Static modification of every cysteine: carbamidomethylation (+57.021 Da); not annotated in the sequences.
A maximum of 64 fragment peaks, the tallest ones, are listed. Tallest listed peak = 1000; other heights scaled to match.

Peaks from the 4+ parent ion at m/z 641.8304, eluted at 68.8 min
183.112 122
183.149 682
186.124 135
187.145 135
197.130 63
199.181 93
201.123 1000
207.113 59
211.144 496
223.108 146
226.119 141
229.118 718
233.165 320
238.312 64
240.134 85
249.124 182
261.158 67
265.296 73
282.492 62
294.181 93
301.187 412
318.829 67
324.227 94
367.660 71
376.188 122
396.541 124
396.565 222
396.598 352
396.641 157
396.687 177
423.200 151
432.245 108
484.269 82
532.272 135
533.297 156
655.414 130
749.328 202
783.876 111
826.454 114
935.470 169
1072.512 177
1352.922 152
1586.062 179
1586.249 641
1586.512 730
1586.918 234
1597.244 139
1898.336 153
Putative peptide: VEFLPILWHDELHSDTVTGLDK 90%
Modifications: none
Intensity explained: 26%
Cleavages seen: 7 of 21
Protein: DDHD domain-containing protein (A0A5K4FFE9)
Species: Schistosoma mansoni
Order not shown by the fragments: V1-E2, L4-W8, H9-L12, S14-V17, G19-K22
Annotation: 432.245 y4, 533.297 y5 +T, 935.470 y9, 1072.512 y10 +H, 783.876 y14++, 229.118 b2 +VE, 376.188 b3 +F, 201.123 a2, 324.227 LPI internal

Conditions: Sample origin: Schistosoma mansoni. Conditions of this sample: material: esophageal fragment; time: adult, 45 days after mouse infection. Protease used: trypsin.